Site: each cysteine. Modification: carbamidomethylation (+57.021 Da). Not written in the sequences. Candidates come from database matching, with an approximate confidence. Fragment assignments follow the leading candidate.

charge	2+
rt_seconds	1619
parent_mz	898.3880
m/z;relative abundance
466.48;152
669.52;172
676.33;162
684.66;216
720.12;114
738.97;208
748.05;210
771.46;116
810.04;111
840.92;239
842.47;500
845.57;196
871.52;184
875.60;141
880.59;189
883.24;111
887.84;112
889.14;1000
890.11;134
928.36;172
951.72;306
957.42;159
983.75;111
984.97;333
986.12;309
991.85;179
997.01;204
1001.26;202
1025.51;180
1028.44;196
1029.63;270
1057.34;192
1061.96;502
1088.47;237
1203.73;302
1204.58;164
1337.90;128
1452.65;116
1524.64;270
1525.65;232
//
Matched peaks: 466.48 y4, 684.66 y6, 771.46 y7, 842.47 y8, 957.42 y9, 1088.47 y10, 1203.73 y11, 748.05 y13²⁺, 840.92 y15²⁺, 1025.51 b9, 1524.64 b14, 889.14 p-H2O²⁺, 1204.58 y11 13C, 1525.65 b14 13C
Putative peptide: DSVQYDMDASAFGHPR
Posterior probability: 99%
Runners-up: none
Elemental formula: C76H110N22O27S; Mass error: -0.9 ppm; Residues the ladder does not order: S2-V3, Q4-Y5, A11-F12, G13-H14, P15-R16

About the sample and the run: The sample was taken from Eubacterium limosum. The sample: strain: ATCC 8486; genome: CP019962.1; material: cells; treatment: gamma-butyrobetaine as growth substrate; dose: 50 mM; medium: defined anaerobic low salt medium. Protease for the digest: trypsin. The instrument used was Orbitrap Fusion. Fragment tolerance: 0.5 m/z.